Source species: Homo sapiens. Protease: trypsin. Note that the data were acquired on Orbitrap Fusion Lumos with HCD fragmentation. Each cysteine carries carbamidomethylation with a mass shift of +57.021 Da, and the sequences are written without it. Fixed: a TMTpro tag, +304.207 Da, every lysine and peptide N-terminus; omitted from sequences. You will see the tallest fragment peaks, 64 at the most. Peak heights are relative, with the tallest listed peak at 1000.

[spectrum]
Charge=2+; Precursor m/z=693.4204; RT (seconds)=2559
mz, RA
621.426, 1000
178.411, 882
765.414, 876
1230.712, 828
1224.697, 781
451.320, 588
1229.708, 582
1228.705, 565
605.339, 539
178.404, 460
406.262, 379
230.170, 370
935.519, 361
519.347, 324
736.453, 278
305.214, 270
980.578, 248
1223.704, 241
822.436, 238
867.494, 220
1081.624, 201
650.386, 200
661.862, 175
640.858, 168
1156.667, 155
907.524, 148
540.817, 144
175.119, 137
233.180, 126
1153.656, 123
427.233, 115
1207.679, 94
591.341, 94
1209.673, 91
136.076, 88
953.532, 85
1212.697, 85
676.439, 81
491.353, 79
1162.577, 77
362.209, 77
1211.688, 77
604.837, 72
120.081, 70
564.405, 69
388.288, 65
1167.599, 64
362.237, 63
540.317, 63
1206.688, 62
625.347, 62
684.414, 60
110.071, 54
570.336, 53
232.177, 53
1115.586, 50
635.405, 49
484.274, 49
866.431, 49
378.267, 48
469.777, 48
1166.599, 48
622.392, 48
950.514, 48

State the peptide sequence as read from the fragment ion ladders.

In neutral form, the 2+ precursor at m/z 693.4204 has a mass of 1384.826 Da.

y-ion series, C-terminus onward, starting at 19.018 (water plus a proton):
y1 451.320: +432.302 = K(+304.21)
y2 564.405: +113.085 = L/I
y3 621.426: +57.021 = G
y4 736.453: +115.027 = D
y5 867.494: +131.041 = M
y6 980.578: +113.084 = L/I
Between the last y ion and the whole peptide (MH+): 405.26 = T with the terminal +304.21

b ladder, read from the N-terminal end, beginning with a proton (1.007):
b1 406.262: +405.255 = T with the terminal +304.21
b2 519.347: +113.085 = L/I
b3 650.386: +131.039 = M
b4 765.414: +115.028 = D
b5 822.436: +57.022 = G
b6 935.519: +113.083 = L/I
Spacing between the final b ion and MH+ minus water: 432.30 = K(+304.21)

The matching sequence is TLMDGLK, which has a calculated mass of 1384.825 Da. The steps do not tell L from I, so the letters chosen there are not shown by the ladders.

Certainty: 0.99
Assigned peaks: y3 621.426 | b4 765.414 | y1 451.320 | b1 406.262 | b6 935.519 | b2 519.347 | y4 736.453 | intact tag 305.214 | y6 980.578 | b5 822.436 | y5 867.494 | b3 650.386 | a6 907.524 | a2 491.353 | y2 564.405 | precursor-H2O++ 684.414 | a1 378.267 | a3 622.392